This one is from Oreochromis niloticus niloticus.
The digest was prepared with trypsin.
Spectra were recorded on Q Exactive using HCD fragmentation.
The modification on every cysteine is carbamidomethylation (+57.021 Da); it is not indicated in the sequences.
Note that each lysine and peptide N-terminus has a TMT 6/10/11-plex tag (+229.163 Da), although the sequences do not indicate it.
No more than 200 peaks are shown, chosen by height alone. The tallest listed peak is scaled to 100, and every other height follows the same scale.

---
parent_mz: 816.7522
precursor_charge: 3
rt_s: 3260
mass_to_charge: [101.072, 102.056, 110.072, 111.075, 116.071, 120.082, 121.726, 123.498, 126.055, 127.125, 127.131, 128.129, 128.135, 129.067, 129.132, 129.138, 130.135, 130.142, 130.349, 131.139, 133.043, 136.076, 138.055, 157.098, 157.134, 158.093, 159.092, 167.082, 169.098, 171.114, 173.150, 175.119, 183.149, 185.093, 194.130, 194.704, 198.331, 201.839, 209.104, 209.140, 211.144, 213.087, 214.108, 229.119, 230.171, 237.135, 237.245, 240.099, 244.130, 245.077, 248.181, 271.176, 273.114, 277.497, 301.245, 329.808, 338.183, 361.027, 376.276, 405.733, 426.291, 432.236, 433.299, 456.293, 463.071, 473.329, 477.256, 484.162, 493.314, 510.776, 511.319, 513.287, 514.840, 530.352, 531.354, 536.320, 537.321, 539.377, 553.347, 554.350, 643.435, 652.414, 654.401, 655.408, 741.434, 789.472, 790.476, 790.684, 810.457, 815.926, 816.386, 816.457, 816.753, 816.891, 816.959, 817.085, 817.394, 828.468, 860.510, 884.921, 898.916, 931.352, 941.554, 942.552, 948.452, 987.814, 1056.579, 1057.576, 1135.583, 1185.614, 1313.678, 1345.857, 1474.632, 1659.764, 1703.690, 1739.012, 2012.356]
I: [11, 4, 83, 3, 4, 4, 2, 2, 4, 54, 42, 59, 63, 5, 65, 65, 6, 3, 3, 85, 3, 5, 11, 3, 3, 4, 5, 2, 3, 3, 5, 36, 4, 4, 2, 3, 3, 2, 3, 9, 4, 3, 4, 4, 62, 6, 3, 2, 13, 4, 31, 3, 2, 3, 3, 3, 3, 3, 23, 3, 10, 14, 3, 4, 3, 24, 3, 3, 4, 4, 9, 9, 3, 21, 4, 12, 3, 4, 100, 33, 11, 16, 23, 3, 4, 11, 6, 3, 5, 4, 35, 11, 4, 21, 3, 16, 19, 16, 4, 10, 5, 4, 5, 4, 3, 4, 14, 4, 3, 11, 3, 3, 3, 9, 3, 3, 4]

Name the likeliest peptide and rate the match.
PVIDSSLDEQDCAHVPPAIR - firm, 99%

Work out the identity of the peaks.
Q immonium at 101.072; E immonium at 102.056; H immonium at 110.072; H immonium M+1 at 111.075; tag reporter at 127.125; tag reporter at 127.131; tag reporter at 128.129; tag reporter at 128.135; tag reporter at 129.132; tag reporter at 129.138; tag reporter at 130.135; tag reporter at 130.142; tag reporter at 131.139; C(cam) immonium at 133.043; y1-NH3 at 158.093; int PA at 169.098; y1 at 175.119; int AH at 209.104; int HV-CO at 209.140; int ID at 229.119; tag ion at 230.171; int HV at 237.135; int DE at 245.077; y2-NH3 at 271.176; b2 at 426.291; y4 at 456.293; int DCAH at 484.162; y9²⁺ at 510.776; y5-NH3 at 536.320; y5-NH3 M+1 at 537.321; b3 at 539.377; y5 at 553.347; y5 M+1 at 554.350; y6 at 652.414; b4 at 654.401; b4 M+1 at 655.408; b5 at 741.434; y7 at 789.472; y7 M+1 at 790.476; b6-H2O at 810.457; parent³⁺ at 816.753; b6 at 828.468; y8 at 860.510; b14²⁺ at 898.916; b7 at 941.554; b7 M+1 at 942.552; b15²⁺ at 948.452; b8 at 1056.579; b8 M+1 at 1057.576; b9 at 1185.614; b10 at 1313.678; b13 at 1659.764

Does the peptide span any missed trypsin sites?
None were missed.

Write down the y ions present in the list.
y1, y4, y5, y6, y7, y8 and y9.

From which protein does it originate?
Succinate dehydrogenase [ubiquinone] flavoprotein subunit, mitochondrial (SDHA, I3JJX8), residues 642 to 661.

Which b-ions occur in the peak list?
b2, b3, b4, b5, b6, b7, b8, b9, b10, b13, b14 and b15.